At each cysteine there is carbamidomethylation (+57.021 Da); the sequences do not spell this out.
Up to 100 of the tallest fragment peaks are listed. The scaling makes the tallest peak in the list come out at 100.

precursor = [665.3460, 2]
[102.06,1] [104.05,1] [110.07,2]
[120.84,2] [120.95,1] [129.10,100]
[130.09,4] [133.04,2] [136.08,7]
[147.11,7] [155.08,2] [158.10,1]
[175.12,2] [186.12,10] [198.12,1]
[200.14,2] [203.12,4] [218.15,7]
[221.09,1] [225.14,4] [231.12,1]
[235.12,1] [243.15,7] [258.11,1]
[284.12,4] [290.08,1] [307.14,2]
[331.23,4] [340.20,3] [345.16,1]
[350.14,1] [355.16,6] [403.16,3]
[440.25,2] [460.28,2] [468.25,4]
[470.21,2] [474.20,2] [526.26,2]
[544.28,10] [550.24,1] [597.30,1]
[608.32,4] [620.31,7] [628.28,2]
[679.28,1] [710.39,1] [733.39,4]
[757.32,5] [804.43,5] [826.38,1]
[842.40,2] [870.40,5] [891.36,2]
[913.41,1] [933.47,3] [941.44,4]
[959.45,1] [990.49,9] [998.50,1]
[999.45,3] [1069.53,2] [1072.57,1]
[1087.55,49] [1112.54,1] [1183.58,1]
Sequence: GGKPGEAICELAK, probability 99%
Modifications: only the fixed ones
Molecular formula: C56H96N16O19S
Theoretical neutral mass: 1328.6758 Da
Precursor error: +1.2 ppm
Share of listed intensity explained: 83%
Bond coverage: 11 of 12
Measured neutral mass: 1328.677 Da
Assignments: {"102.06": "Imm-E", "129.10": "y1-18", "130.09": "y1-17", "133.04": "Imm-C(cam)", "147.11": "y1", "155.08": "int(PG)", "186.12": "int(GK)", "200.14": "y2-18", "218.15": "y2", "225.14": "b3-18", "243.15": "b3", "258.11": "int(GEA)", "284.12": "int(PGE)", "290.08": "int(CE)", "331.23": "y3", "340.20": "b4", "345.16": "int(AIC)", "355.16": "int(PGEA)", "403.16": "int(ICE)", "460.28": "y4", "468.25": "int(PGEAI)", "474.20": "int(EAIC)", "526.26": "b6", "544.28": "y10(2+)", "597.30": "b7", "608.32": "y11(2+)", "620.31": "y5", "628.28": "int(PGEAIC)", "710.39": "b8", "733.39": "y6", "804.43": "y7", "933.47": "y8", "990.49": "y9", "999.45": "b10", "1069.53": "y10-18", "1087.55": "y10", "1112.54": "b11", "1183.58": "b12"}

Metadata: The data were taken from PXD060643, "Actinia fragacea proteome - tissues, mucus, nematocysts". Material from Actinia fragacea was analysed. Sample details: extract: SDT buffer protein extract, trypsin digest. Digestion enzyme: trypsin. Instrument used: Q Exactive HF. Fragmentation used: HCD.